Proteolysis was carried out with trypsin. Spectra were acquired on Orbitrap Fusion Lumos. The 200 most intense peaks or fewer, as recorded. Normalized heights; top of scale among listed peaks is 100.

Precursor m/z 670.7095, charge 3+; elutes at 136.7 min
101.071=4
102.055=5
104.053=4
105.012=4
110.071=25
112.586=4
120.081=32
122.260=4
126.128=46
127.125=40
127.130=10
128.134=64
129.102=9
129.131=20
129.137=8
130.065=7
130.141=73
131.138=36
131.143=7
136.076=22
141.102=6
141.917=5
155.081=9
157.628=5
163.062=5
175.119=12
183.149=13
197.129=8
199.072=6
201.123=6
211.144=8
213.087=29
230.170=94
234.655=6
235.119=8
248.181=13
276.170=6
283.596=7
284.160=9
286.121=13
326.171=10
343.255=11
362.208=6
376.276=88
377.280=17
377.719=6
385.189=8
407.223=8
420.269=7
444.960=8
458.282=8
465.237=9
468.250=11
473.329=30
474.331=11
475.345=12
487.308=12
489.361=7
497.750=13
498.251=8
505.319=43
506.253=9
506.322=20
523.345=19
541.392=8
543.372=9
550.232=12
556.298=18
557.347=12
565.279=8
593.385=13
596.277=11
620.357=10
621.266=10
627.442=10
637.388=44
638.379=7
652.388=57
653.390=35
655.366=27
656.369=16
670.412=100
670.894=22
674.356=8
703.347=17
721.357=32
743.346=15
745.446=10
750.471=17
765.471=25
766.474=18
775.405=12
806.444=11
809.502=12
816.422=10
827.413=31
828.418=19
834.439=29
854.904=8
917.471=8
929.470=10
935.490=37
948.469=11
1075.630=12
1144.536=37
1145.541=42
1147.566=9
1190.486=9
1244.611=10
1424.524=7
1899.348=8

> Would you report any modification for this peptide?
Yes, it bears a TMT 6/10/11-plex tag on the N-terminus and a TMT 6/10/11-plex tag on K14.

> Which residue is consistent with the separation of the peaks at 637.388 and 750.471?
Observed difference: 113.083. Matching residue: leucine or isoleucine (L/I). Residue mass: 113.084.

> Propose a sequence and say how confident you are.
(tmt)-STESSLTPDLLNFK(tmt)
Probability: 99%

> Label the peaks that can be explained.
imm E (102.055); imm F (120.081); reporter ion (126.128); reporter ion (127.125); reporter ion (127.130); reporter ion (128.134); reporter ion (129.131); reporter ion (129.137); reporter ion (130.141); reporter ion (131.138); reporter ion (131.143); tag ion (230.170); internal-PDL (326.171); y1 (376.276); y1 iso1 (377.280); y2 (523.345); y3-NH3 (620.357); y3 (637.388); b5-H2O (703.347); b5 (721.357); y4 (750.471); a6 (806.444); b6 (834.439); b7-H2O (917.471); b7 (935.490); y7 (1075.630); b9 (1147.566)
Looks chimeric with: (tmt)-YYVGDTTDVLFEK(tmt) [z=3] - y2 (505.319); b2 (556.298); y3 (652.388); b3 (655.366); y4 (765.471); b5 (827.413); b8 (1144.536)